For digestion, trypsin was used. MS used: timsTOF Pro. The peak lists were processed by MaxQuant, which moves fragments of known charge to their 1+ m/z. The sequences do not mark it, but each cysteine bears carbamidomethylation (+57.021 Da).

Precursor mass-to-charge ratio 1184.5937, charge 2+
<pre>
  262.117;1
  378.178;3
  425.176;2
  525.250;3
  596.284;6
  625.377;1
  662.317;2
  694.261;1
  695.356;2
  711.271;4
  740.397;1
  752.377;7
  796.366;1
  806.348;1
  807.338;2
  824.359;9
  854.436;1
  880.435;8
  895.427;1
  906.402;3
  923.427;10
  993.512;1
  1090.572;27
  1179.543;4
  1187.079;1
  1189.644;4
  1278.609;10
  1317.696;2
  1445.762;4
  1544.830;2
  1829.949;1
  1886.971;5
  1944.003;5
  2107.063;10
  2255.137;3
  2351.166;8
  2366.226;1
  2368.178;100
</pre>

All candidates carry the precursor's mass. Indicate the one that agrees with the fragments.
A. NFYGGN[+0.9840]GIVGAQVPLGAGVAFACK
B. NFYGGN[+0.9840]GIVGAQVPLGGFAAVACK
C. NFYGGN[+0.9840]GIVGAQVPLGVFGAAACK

A, that is, NFYGGN[+0.9840]GIVGAQVPLGAGVAFACK. b and y ions matched in the spectrum: 23 for A, 19 for B and 19 for C.

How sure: very likely
Annotated peaks: 262.117 (b2); 378.178 (y3); 425.176 (b3); 525.250 (y4); 596.284 (y5); 695.356 (y6); 711.271 (b7); 752.377 (y7); 796.366 (a8); 806.348 (b8-H2O); 807.338 (b8-NH3); 824.359 (b8); 880.435 (y9); 895.427 (a9); 906.402 (b9-NH3); 923.427 (b9); 993.512 (y10); 1090.572 (y11); 1179.543 (b12); 1189.644 (y12); 1278.609 (b13); 1317.696 (y13); 1445.762 (y15); 1544.830 (y16); 1829.949 (y19); 1886.971 (y20); 1944.003 (y21); 2107.063 (y22); 2368.178 (precursor)